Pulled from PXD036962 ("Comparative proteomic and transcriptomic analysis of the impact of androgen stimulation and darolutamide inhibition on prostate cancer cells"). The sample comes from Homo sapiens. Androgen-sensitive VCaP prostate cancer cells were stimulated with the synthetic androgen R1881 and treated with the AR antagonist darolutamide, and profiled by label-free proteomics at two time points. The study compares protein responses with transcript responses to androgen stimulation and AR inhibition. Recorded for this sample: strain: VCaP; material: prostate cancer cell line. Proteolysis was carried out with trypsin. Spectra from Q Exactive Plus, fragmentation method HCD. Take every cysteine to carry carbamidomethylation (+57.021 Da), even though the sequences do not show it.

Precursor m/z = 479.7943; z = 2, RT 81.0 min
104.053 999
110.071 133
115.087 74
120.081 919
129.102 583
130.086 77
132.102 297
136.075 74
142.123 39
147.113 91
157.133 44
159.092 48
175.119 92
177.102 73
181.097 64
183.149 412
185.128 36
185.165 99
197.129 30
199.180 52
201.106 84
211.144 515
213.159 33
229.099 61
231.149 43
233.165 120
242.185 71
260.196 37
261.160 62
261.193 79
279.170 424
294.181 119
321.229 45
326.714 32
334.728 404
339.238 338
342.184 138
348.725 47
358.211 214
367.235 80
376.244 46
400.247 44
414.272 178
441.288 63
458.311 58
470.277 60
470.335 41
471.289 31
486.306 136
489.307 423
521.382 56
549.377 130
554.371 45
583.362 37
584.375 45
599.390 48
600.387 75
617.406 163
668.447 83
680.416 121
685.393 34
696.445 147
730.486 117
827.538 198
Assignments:
y1 +L	132.10
y2 +F	279.17
y4 +PI	489.31
y5 +K	617.41
y6 +L	730.49
y7 +P	827.54
y7++	414.27
b2 +MP	229.10
b3 +L	342.18
b4 +K	470.28
b6 +PI	680.42
y2-H2O	261.16
a2	201.11
internal PL-CO	183.15
internal PL	211.14
internal LK	242.19
internal PLK	339.24
internal PIF	358.21
internal KPIF	486.31
internal PLKPI	549.38
internal PLKPIF	696.45
imm(M)	104.05
imm(F)	120.08
Interpretation: MPLKPIFL
P(correct): 0.99
Elemental formula: C48H79N9O9S; Intensity explained: 65%; Protein match: Brefeldin A-inhibited guanine nucleotide-exchange protein 3 (ARFGEF3, Q5TH69); Precursor neutral mass: 957.574 Da; Specificity: one end was not made by the enzyme